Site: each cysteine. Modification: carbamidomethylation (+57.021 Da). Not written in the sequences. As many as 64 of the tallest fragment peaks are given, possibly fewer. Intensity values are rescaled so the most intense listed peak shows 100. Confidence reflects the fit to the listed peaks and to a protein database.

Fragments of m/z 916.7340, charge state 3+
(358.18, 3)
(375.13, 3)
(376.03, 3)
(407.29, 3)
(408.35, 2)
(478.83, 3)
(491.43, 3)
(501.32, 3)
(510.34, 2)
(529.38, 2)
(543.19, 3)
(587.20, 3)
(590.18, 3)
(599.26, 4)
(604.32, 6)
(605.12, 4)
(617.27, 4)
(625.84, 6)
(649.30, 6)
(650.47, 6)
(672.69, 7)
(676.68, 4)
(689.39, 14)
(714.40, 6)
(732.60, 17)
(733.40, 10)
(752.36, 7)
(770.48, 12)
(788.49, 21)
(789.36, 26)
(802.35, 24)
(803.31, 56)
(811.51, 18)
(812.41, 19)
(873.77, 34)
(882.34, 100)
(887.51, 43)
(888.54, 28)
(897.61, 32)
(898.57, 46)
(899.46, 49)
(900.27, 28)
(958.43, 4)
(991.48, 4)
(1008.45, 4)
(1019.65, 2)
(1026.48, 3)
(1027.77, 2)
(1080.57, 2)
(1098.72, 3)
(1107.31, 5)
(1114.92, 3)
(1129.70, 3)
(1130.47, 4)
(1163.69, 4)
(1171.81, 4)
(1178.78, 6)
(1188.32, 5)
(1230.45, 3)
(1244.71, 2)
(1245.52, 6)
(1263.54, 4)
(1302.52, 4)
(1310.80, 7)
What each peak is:
- y5, 491.43
- y10, 1019.65
- y12 +DE, 1263.54
- y21^2, 1107.31
- y22^2 +E, 1171.81
- y24^2 +YD, 1310.80
- b3 +KYD, 407.29
- b5 +EI, 649.30
- b7 +TH, 887.51
- b18^2, 1008.45
- b20^2 +KN, 1129.70
- b22^2 +DN[Deamidated], 1244.71
- y11-18, 1130.47
- b7 iso1, 888.54
Best match: KYDEITHPPSTTDDENGDKNDN[Deamidated]GGK (60%) / KYDEITHPPSTTDDEN[Deamidated]GDKNDNGGK (20%) / KYDEITHPPSTTDDENGDKN[Deamidated]DNGGK (10%)
The site of the modification is ambiguous.

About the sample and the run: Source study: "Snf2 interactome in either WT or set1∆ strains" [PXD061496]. Biological source: Saccharomyces cerevisiae. Sample details: material: Snf2-GFP affinity purification; extract: GFP nanobody pull-down, in-gel trypsin digest. Protease used: trypsin. The data come from Orbitrap Fusion. Fragments were measured at unit resolution, so match them within 0.5 m/z.